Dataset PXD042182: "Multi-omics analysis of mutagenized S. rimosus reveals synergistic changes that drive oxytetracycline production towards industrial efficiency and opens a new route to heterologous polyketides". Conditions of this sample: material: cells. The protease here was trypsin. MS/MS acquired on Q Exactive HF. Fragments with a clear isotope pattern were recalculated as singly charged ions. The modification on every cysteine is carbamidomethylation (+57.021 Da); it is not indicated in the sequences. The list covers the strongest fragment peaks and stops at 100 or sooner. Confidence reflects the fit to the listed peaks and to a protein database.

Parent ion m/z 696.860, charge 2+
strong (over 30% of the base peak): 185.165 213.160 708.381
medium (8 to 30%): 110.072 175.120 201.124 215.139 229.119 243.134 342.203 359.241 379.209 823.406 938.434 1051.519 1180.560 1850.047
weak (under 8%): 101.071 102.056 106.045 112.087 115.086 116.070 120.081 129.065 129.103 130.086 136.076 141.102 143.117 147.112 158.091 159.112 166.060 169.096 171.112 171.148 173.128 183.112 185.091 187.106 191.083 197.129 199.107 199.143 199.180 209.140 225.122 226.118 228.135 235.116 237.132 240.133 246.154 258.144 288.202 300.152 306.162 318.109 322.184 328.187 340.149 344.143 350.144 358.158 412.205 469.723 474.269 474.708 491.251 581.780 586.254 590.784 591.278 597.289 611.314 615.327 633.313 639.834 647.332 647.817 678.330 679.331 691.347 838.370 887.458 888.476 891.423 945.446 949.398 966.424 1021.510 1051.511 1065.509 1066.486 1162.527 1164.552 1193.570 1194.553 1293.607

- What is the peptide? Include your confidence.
  VLEIDDPHDLAR (secure)

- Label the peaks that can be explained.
  708.381 y6+
185.165 a2+
213.160 b2+
938.434 y8+
1180.560 y10+
1051.519 y9+
342.203 b3+
175.120 y1+
823.406 y7+
215.139 internal LE-CO
110.072 immonium H
229.119 internal ID
243.134 internal LE
359.241 y3+
201.124 internal ID-CO
474.269 y4+
581.780 y10-H2O++
590.784 y10++
340.149 internal EID-H2O
647.332 y11++
469.723 y8++
102.056 immonium E
246.154 y2+
158.091 y1-NH3+
225.122 internal LE-H2O
412.205 y7++
350.144 internal DPH
344.143 internal IDD
691.347 y6-NH3+
112.087 immonium R-NH3
358.158 internal EID